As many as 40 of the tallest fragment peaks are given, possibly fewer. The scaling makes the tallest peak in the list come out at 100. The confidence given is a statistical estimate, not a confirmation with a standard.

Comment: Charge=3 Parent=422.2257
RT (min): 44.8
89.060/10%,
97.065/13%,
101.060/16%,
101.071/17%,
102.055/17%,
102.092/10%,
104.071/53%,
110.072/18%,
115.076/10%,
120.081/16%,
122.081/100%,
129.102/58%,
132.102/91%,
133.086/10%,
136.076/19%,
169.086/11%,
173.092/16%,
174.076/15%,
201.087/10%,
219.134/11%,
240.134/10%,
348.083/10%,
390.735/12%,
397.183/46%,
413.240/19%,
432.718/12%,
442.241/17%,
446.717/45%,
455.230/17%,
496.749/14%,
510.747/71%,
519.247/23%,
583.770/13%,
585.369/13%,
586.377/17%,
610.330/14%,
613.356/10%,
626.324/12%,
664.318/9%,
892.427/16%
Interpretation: GERPSHEVQII (99%)
Elemental formula: C54H89N17O18
Calculated monoisotopic mass: 1263.6571 Da
Matched intensity: 36%
Backbone bonds with an ion: 5 of 10
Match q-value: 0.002
Protein: RNA helicase aquarius (AQR, O60306)
Position in protein: 1345-1355
Species: Homo sapiens
Explained peaks:
y(1) 132.10
b(6) 664.32
b(7)++ 397.18
b(8) 892.43
b(8)++ 446.72
b(9)++ 510.75
immonium Q 101.07
immonium E 102.06
immonium H 110.07

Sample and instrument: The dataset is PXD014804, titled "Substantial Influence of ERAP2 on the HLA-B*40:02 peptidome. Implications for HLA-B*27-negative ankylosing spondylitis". The sample was taken from Homo sapiens. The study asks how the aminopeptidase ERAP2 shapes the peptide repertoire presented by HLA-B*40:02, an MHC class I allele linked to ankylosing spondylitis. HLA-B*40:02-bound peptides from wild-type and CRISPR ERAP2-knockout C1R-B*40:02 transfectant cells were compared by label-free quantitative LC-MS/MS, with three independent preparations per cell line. Recorded for this sample: strain: HMy2.C1R transfected with HLA-B*40:02; material: B lymphoblastoid cells; extract: HLA class I-bound peptides (W6/32 immunoaffinity, acid elution). A protease was not used on the sample before the peptides were measured. Instrument: Q Exactive, HCD.